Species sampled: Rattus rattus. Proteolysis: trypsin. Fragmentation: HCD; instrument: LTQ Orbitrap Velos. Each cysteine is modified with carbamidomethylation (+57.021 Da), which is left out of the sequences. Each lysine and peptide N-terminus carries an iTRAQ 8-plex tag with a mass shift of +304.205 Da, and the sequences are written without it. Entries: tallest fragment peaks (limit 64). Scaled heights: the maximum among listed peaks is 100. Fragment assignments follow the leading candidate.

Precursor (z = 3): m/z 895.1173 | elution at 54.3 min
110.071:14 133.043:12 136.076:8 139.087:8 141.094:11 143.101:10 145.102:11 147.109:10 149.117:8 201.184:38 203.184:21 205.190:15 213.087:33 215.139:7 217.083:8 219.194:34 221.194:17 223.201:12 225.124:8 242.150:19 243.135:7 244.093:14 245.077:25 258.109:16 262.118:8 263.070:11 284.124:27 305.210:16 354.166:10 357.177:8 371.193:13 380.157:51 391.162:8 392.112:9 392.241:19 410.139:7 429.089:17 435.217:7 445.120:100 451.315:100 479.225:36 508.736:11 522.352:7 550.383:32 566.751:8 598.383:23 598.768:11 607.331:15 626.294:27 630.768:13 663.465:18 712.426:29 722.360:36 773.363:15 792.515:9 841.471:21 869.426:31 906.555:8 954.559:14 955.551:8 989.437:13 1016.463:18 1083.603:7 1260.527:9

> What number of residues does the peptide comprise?
It contains 17 residues.

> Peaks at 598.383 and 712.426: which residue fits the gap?
Gap 114.043: asparagine (N), residue mass 114.043.

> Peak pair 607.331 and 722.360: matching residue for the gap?
The two peaks differ by 115.029; this matches aspartate (D), residue mass 115.027.

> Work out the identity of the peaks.
451.315 = y1 +K, 598.383 = y2 +F, 712.426 = y3 +N, 841.471 = y4 +E, 954.559 = y5 +L, 1083.603 = y6 +E, 392.241 = b1 +S, 607.331 = b3 +SQ, 722.360 = b4 +D, 869.426 = b5 +F, 1016.463 = b6 +M(ox), 1260.527 = b8 +DE, 357.177 = internal LEN, 371.193 = internal LQE, 391.162 = internal QDF, 392.112 = internal M(ox)DE, 410.139 = internal DFM(ox), 305.210 = tag ion, 955.551 = y5+i

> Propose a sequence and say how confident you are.
SSQDFM(ox)DEVLQELENFK
How sure: very strong, 99%

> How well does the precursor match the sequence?
Since the calculated m/z is 895.1176, the error works out to -0.3 ppm.

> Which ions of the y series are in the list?
y1, y2, y3, y4, y5 and y6.

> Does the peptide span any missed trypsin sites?
No, none.